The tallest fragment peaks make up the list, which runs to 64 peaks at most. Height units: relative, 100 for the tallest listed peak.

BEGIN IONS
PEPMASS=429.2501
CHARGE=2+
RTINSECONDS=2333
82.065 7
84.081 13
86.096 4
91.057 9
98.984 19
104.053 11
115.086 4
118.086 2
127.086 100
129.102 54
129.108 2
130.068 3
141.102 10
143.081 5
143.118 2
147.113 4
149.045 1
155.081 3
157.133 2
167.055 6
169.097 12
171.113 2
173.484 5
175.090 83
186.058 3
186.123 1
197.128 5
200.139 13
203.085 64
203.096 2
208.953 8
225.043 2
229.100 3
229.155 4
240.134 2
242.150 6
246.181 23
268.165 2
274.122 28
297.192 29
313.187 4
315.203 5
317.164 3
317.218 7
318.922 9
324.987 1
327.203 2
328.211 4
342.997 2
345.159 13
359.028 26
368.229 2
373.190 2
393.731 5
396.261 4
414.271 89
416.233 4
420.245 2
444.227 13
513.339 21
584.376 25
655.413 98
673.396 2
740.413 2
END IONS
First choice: AMAAVPAKV (prob. 99%)
Molecular formula: C38H68N10O10S | Matched intensity: 68% | Backbone bonds with an ion: 8 of 8 | Protein: Protein diaphanous homolog 1 (DIAPH1, O60610) | Taxon: Homo sapiens | Measured neutral mass: 856.486 Da | Stretches of unproven order: none
Peaks accounted for: 118.086 [y(1)+] | 246.181 [y(2)+] | 317.218 [y(3)+] | 414.271 [y(4)+] | 513.339 [y(5)+] | 584.376 [y(6)+] | 655.413 [y(7)+] | 328.211 [y(7)++] | 393.731 [y(8)++] | 203.085 [b(2)+] | 274.122 [b(3)+] | 345.159 [b(4)+] | 444.227 [b(5)+] | 740.413 [b(8)+] | 229.155 [y(2)-NH3+] | 396.261 [y(4)-H2O+] | 175.090 [a(2)+] | 317.164 [a(4)+] | 416.233 [a(5)+] | 420.245 [prec-H2O++] | 115.086 [internal AA-CO] | 141.102 [internal PA-CO] | 143.081 [internal AA] | 143.118 [internal AV-CO] | 169.097 [internal PA] | 171.113 [internal AV] | 197.128 [internal VP] | 200.139 [internal AK] | 242.150 [internal AAV] | 268.165 [internal AVP] | 297.192 [internal PAK] | 373.190 [internal MAAV] | 84.081 [imm K-NH3] | 104.053 [imm M]

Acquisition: The material is from Homo sapiens. The sample: run type: fraction series; strain: SK-N-MC expressing HLA-A*02:01; material: cells; health: Ewing sarcoma; treatment: interferon gamma; dose: 100 IU/mL; time: 24 h; extract: HLA class I peptides (bb7.2 immunoprecipitation); fraction: 3. Which protease was used? None; the peptides were measured undigested. Spectra were acquired by HCD fragmentation; the instrument was Orbitrap Fusion.